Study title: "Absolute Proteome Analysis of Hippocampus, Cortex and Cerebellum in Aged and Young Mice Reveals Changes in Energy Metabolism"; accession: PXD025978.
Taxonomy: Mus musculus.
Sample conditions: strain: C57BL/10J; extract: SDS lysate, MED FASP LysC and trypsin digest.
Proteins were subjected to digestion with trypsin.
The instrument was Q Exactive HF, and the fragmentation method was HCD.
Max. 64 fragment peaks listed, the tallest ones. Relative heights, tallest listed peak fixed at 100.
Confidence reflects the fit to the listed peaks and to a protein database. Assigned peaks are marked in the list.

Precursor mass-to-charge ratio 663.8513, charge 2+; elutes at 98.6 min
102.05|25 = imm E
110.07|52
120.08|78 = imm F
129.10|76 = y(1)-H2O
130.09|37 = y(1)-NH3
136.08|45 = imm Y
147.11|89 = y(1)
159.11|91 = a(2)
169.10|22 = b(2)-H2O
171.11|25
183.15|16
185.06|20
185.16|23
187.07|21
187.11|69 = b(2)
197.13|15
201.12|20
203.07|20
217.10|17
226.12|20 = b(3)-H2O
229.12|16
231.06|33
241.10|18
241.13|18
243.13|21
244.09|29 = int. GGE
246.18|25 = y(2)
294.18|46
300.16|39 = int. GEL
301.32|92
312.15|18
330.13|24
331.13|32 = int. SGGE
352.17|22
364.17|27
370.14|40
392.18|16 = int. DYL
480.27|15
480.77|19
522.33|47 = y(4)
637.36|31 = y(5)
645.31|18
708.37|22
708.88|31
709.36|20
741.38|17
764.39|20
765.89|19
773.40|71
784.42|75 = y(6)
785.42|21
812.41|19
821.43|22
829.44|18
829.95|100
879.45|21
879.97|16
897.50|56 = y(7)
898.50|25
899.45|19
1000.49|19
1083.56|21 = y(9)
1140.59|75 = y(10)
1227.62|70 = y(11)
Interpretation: VSGGELFDYLVK (prob. 0.99)
Modified residues: none
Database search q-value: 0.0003
Observed mass: 1325.688 Da
Order taken from the database: G4-E5, Y9-L10